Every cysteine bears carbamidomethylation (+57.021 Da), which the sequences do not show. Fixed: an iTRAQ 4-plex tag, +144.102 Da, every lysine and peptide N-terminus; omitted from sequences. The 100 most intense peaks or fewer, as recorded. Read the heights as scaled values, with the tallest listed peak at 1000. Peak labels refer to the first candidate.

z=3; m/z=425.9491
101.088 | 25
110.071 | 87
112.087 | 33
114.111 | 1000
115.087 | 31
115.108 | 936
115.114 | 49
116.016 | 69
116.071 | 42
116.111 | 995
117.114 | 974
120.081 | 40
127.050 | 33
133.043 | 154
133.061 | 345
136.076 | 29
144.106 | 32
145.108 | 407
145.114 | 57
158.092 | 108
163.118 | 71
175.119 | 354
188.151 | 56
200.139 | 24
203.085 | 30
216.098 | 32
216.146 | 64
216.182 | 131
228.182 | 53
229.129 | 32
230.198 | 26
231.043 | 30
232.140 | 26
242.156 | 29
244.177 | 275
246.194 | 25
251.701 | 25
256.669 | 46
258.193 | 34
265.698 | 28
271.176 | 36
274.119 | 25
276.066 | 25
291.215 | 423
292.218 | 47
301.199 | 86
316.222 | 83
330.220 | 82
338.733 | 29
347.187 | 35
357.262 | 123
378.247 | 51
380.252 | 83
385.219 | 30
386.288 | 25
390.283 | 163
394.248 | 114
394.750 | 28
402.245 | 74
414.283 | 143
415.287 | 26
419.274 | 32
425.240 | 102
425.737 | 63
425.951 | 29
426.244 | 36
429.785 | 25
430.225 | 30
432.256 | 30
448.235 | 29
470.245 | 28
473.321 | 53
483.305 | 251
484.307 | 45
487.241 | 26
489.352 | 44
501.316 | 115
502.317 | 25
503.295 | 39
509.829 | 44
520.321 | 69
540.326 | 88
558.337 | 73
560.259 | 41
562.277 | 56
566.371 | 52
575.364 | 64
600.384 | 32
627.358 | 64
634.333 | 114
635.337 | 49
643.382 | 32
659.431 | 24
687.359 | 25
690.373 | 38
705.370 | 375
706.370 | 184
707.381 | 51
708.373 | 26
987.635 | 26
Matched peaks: 291.215 y1 +K | 390.283 y2 +V | 489.352 y3 +V | 509.829 y6++ +KEQ | 258.193 b1 +L | 265.698 b2++ +K | 659.431 b3 +E | 330.220 b3++ | 394.248 b4++ +Q | 600.384 y4-NH3 | 501.316 y6-NH3++ | 230.198 a1 | 425.951 prec+++ | 145.108 whole tag | 114.111 reporter | 115.108 reporter | 115.114 reporter | 116.111 reporter | 117.114 reporter | 292.218 y1 M+1 | 394.750 b4++ M+1
Best match: LKEQVVK [near certain]
PTMs: only the fixed ones; Molecular formula: C50[13C]9H106N13[15N]3O14; Calculated monoisotopic mass: 1274.8287 Da; Mass error: -2.6 ppm; Source protein: Aldo-keto reductase family 1 member B1 (Akr1b1, P45376); Organism: Mus musculus; Order taken from the database: none

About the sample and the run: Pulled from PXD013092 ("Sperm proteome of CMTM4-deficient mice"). Species: Mus musculus. Sample conditions: material: sperm; itraq mix: Cmtm4 knockout and wild type. Protease for the digest: trypsin. Instrument of acquisition: Q Exactive.